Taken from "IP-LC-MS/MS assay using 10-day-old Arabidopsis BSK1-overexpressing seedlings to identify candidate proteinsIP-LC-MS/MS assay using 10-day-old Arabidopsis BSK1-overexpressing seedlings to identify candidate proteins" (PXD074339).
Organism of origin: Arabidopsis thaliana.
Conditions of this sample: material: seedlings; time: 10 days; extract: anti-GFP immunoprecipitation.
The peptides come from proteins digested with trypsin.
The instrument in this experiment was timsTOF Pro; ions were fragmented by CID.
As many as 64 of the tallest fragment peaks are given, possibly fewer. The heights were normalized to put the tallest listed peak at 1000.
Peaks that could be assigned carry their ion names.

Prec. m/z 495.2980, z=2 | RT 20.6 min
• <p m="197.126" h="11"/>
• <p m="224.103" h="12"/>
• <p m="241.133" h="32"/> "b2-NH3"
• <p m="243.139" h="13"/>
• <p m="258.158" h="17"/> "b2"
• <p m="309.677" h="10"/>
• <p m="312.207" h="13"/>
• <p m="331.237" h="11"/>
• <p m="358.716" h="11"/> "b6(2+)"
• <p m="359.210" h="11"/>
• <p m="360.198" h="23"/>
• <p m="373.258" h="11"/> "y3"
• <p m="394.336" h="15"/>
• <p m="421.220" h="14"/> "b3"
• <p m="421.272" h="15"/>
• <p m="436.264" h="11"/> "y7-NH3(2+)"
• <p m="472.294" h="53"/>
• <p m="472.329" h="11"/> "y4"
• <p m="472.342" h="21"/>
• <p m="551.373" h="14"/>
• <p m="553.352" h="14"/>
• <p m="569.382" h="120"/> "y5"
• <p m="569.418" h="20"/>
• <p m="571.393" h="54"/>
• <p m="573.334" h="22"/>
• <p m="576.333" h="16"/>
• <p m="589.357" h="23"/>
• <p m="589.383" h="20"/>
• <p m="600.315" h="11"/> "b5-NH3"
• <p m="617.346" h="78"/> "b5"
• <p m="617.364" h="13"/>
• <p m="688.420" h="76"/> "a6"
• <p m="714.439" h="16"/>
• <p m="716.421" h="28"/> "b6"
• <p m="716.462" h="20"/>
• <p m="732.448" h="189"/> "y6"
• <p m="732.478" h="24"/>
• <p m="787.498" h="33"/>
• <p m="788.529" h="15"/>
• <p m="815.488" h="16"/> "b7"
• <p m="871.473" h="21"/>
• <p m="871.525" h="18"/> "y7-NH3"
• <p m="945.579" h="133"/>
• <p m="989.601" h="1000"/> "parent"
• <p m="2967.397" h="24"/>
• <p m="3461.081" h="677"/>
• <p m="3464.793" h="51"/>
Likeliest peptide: TRYPVVVR
Match probability: 0.99
Alternative assignments: nothing close
Mods: none | Theoretical neutral mass: 988.5818 Da | Precursor error: -0.4 ppm | Share of listed intensity explained: 54%